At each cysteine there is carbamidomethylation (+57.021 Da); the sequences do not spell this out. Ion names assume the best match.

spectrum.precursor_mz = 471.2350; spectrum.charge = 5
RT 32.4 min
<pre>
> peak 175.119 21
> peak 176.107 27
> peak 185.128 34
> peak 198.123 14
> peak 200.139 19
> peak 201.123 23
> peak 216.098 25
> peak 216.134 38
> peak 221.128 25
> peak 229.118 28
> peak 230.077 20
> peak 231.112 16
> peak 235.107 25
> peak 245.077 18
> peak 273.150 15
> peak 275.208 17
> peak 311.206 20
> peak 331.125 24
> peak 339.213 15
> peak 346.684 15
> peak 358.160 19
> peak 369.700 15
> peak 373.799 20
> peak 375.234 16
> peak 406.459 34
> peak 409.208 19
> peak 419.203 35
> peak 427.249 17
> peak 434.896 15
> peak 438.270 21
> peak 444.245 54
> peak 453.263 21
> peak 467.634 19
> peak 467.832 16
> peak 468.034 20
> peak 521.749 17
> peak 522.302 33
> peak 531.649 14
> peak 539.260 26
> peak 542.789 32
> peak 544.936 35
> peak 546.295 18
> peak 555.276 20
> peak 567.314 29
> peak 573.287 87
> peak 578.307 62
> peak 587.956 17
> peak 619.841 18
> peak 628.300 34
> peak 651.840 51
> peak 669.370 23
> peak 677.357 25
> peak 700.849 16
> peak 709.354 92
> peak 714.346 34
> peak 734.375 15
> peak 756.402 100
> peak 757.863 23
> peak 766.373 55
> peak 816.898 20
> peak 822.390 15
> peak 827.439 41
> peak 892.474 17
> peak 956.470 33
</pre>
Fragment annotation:
y2	275.208
y3	438.270
y4	567.314
y5	714.346
y6	827.439
y7	956.470
y8++	542.789
y9++	578.307
y10++	651.840
y10+++	434.896
y11++	709.354
y12++	766.373
y13++	816.898
y13+++	544.936
b2	216.134
b4	444.245
b5	573.287
y7-CH4SO	892.474
y10-CH4SO++	619.841
y11-CH4SO++	677.357
y12-CH4SO++	734.375
y12-NH3++	757.863
b2-H2O	198.123
b3-H2O	311.206
b5-H2O	555.276
precursor-H2O^5	467.634
precursor-NH3^5	467.832
int AK	200.139
int LD-CO	201.123
int TN	216.098
int LD	229.118
int ND	230.077
int DE	245.077
int TND	331.125
int LDE	358.160
precursor-NH3^5 iso1	468.034
Rank 1: SKLDEFTNDFAKELM[Oxidation]EYKK
Match confidence: 0.99
Molecular formula: C105H162N24O35S; Calculated monoisotopic mass: 2351.1355 Da; Error: +1.3 ppm; Share of listed intensity explained: 62%; Bonds covered: 15 of 18; Protein match: E3 ubiquitin-protein ligase RBBP6 (RBBP6, Q7Z6E9); Protein positions: 656-674; Species: Homo sapiens; Residues the ladder does not order: S1-K2, L3-D4

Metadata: The material is from Homo sapiens. Conditions of this sample: strain: HEK293T; material: cells. The proteins had been digested by trypsin. Ions fragmented via HCD.